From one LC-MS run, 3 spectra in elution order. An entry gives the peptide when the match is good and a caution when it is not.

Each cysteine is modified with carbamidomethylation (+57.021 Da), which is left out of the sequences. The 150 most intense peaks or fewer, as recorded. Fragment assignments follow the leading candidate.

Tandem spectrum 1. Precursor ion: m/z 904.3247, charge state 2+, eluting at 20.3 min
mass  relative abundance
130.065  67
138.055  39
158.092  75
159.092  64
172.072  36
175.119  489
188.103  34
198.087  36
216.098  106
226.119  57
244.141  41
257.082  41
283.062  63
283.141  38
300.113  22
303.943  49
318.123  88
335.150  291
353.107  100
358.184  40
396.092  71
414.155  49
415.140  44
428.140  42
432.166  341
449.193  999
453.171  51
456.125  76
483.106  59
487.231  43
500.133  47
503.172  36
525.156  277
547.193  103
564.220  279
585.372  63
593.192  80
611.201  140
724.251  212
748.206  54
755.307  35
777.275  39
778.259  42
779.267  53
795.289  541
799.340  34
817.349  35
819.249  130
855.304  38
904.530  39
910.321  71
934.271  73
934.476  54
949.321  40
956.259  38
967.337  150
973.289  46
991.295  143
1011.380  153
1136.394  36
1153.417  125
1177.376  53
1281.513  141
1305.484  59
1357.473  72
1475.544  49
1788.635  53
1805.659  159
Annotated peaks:
158.092  y1-NH3
159.092  Imm-W
175.119  y1
188.103  a2
198.087  b2-H2O
216.098  b2
318.123  y2-NH3
335.150  y2
432.166  y3-NH3
449.193  y3
487.231  int. GDKW
503.172  b5
547.193  y4-NH3
564.220  y4
724.251  y5
777.275  y6-H2O
778.259  y6-NH3
795.289  y6
799.340  b7-H2O
817.349  b7
934.271  y7
973.289  y8-H2O
991.295  y8
1177.376  y9
Ranked matches:
1) NTDGDKWGDACDNCR plus an aluminium ion in place of three protons (+23.958 Da), site not determined: fairly high
Protein match: Cartilage oligomeric matrix protein (COMP, F6U3D3)
Taxon: Equus caballus

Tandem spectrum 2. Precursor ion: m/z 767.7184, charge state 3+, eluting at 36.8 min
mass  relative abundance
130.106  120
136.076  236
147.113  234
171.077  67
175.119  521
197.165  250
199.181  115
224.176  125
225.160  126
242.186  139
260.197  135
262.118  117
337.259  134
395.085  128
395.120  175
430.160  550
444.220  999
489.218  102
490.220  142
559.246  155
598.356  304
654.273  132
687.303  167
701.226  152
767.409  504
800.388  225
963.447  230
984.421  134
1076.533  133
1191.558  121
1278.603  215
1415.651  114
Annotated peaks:
136.076  Imm-Y
175.119  y1
224.176  b2-H2O
225.160  b2-NH3
242.186  b2
337.259  b3-H2O
444.220  y4
559.246  y5
687.303  y6
800.388  y7
963.447  y8
1076.533  y9
1191.558  y10
1278.603  y11
1415.651  y12
Ranked matches:
1) KLISVDTEHSDIYLQN(+0.98)GPDR: high
Modified residues: deamidation on N16
Share of listed intensity explained: 52%
Protein match: Ceruloplasmin (CP, F6PQ46)
Taxon: Equus caballus
Stretches of unproven order: K1-L2, I3-E8, G17-D19

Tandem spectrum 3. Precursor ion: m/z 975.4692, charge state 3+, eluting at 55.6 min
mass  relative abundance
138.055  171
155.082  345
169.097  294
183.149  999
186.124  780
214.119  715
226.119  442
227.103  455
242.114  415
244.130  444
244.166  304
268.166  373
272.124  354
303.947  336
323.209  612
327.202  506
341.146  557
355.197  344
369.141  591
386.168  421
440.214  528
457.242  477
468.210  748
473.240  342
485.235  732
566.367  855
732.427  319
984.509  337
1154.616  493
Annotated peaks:
242.114  int. SGP
244.130  a3
268.166  int. GPI
272.124  b3
327.202  int. NVI
355.197  int. ISGP
369.141  b4-NH3
386.168  b4
457.242  a5
468.210  b5-NH3
473.240  int. PIFD
485.235  b5
732.427  y6
984.509  y8
1154.616  y10
Ranked matches:
1) N(+0.98)GVNVISGPIFDYDYDGLHDTQDKIK: low

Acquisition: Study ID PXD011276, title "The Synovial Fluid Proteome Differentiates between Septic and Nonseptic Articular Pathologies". The sample comes from Equus caballus. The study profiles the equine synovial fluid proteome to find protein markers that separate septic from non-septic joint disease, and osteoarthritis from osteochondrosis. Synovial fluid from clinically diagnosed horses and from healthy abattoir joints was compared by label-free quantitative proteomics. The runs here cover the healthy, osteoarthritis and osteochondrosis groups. enzyme=trypsin. MS/MS acquired on Q Exactive.